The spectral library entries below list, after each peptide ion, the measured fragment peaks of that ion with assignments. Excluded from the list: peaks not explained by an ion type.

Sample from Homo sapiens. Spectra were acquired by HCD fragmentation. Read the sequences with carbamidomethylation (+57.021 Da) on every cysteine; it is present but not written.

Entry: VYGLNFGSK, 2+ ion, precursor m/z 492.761
72.081 <100.0> imm(V)
84.081 <17.8> imm(K-NH3)
86.097 <47.8> imm(L/I)
87.056 <4.2> imm(N)
120.081 <29.6> imm(F)
129.102 <18.7> y1-H2O
130.087 <4.7> y1-NH3
136.076 <95.2> imm(Y)
147.113 <7.6> y1
234.145 <4.2> y2
235.144 <57.2> a2
263.138 <8.0> b2
285.157 <6.8> GLN internal
291.166 <11.6> y3
320.160 <4.2> b3
438.233 <10.1> y4
552.280 <7.5> y5
665.358 <5.6> y6
722.382 <59.8> y7
885.444 <19.3> y8
Match probability: 99%

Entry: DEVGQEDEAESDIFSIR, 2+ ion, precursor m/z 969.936
175.119 <14.2> y1
186.088 <15.3> GQ internal
217.082 <34.6> a2
245.078 <100.0> b2
258.107 <6.3> QE internal
285.157 <6.7> VGQ internal
288.202 <6.2> y2
344.145 <30.4> b3
375.235 <37.2> y3
414.197 <8.8> EVGQ internal
522.306 <54.2> y4
529.228 <15.0> b5
635.385 <27.3> y5
658.273 <15.2> b6
750.411 <9.8> y6
837.450 <57.8> y7
847.902 <7.5> y15²⁺
966.496 <46.0> y8
1037.534 <64.1> y9
1166.570 <30.5> y10
1281.608 <67.0> y11
1410.639 <38.5> y12
1595.729 <14.0> y14
Match probability: 99%

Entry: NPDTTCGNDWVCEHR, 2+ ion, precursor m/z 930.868
110.072 <18.8> imm(H)
175.119 <65.4> y1
184.109 <14.3> a2
195.077 <15.0> b2-NH3
212.103 <13.6> b2
309.120 <15.8> b3-H2O
312.178 <70.5> y2
428.180 <16.3> b4
601.251 <87.2> y4
700.320 <34.6> y5
767.810 <15.3> y12²⁺
864.845 <20.6> y14-H2O²⁺
873.852 <36.7> y14²⁺
874.355 <46.1> y14²⁺ iso1
886.400 <84.3> y6
1001.423 <48.3> y7
1115.470 <40.0> y8
1172.496 <100.0> y9
1332.526 <86.1> y10
1433.565 <54.4> y11
1534.623 <30.8> y12
1649.642 <15.7> y13
Match probability: 90%

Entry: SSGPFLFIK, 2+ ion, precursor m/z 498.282
120.082 <34.7> imm(F)
127.087 <47.8> GP-CO internal
129.103 <45.7> y1-H2O
130.087 <51.8> y1-NH3
147.077 <87.7> a2
147.114 <65.8> y1
155.082 <40.0> GP internal
157.062 <56.4> b2-H2O
175.072 <50.3> b2
214.084 <37.7> b3-H2O
217.135 <37.6> PF-CO internal
233.166 <45.8> FL-CO internal
245.130 <32.4> PF internal
260.199 <47.6> y2
261.161 <47.1> FL internal
302.151 <14.3> GPF internal
358.216 <17.1> PFL internal
382.740 <78.5> y6²⁺
407.268 <75.6> y3
408.227 <18.5> FLF internal
415.233 <12.4> GPFL internal
505.287 <36.5> PFLF internal
520.352 <91.2> y4
667.421 <100.0> y5
764.478 <66.1> y6
821.492 <76.9> y7
Match probability: 99%